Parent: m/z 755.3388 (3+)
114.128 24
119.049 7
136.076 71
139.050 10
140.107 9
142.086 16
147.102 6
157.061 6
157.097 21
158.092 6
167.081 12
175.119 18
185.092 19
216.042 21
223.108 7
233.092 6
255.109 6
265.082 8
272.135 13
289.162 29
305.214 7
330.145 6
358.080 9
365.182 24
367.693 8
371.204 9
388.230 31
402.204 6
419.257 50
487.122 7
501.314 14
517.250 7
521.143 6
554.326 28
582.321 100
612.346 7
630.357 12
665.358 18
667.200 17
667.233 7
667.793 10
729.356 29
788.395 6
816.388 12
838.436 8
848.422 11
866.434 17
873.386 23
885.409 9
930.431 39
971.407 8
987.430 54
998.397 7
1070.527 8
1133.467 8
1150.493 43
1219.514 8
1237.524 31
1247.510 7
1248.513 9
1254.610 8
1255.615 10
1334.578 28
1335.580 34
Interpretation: (tmtpro)-NYM(ox)SNPSYNY(ph)EIVNR (confidence 99%)
Elemental formula: C89[13C]7H144N23[15N]2O34PS | Theoretical neutral mass: 2262.9941 Da | Precursor mass error: +0.2 ppm | Backbone bonds with an ion: 14 of 14 | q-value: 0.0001 | Protein match: Cytoplasmic dynein 1 heavy chain 1 (DYNC1H1, Q14204) | Protein positions: 3370-3384 | Protein's organism: Homo sapiens | Observed mass: 2262.995 Da | Order not shown by the fragments: none
Ions assigned: y1 +R at 175.12, y2 +N at 289.16, y3 +V at 388.23, y4 +I at 501.31, y5 +E at 630.36, y6 +Y(ph) at 873.39, y7 +N at 987.43, y8 +Y at 1150.49, y9 +S at 1237.52, y10 +P at 1334.58, y10^2 at 667.79, b1 +(tmtpro)-N at 419.26, b2 +Y at 582.32, b3 +M(ox) at 729.36, b4 +S at 816.39, b5 +N at 930.43, y1-NH3 at 158.09, y2-NH3 at 272.14, y3-NH3 at 371.20, y5-H2O at 612.35, y8-NH3 at 1133.47, y9-H2O at 1219.51, b3-CH4SO at 665.36, b5-CH4SO at 866.43, a2 at 554.33, a4 at 788.40, PS-CO internal at 157.10, PS-H2O internal at 167.08, PS internal at 185.09, NY(ph) internal at 358.08, NY(ph)E internal at 487.12, YNY(ph) internal at 521.14, imm. Y at 136.08, imm. Y(ph) at 216.04, whole tag at 305.21, y10+i at 1335.58

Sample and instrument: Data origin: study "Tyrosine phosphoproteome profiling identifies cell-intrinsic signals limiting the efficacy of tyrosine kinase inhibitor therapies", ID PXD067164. The material is from Homo sapiens. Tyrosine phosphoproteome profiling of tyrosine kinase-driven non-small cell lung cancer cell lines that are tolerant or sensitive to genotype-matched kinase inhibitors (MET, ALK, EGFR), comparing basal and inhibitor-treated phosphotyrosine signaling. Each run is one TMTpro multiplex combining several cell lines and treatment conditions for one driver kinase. Sample conditions: material: cultured cancer cells; medium: RPMI-1640 with 10% FBS; extract: phosphotyrosine peptide immunoprecipitation then Fe-NTA enrichment. The protease used was trypsin. Precursors were fragmented using HCD; instrument: Orbitrap Exploris 480.